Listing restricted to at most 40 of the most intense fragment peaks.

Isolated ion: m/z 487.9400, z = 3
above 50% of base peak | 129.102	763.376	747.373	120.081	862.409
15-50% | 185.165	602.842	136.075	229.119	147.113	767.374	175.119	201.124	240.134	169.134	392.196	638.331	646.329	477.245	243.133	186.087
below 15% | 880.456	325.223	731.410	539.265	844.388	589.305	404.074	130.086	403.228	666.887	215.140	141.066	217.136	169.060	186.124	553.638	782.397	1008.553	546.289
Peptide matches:
- EKPVKLEVFNMK	probable, 90%
Mods: none; Chemical formula: C67H112N16O18S; Precursor error: -5.4 ppm; Explained intensity: 41%; Bonds covered: 9 of 11; Protein: Golgi reassembly-stacking protein 1 (GORASP1, Q9BQQ3); Organism: Homo sapiens; Residues the ladder does not order: P3-V4, N10-M11
Fragment ions: y1-H2O 129.102, imm. F 120.081, y10++ 602.842, y1 147.113, y6 767.374, b2-H2O 240.134, y3 392.196, y5 638.331, y7 880.456, int KPV 325.223, precursor++ 731.410, y4 539.265, y1-NH3 130.086, y11++ 666.887, y8 1008.553

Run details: Species sampled: Homo sapiens. Ions fragmented via HCD.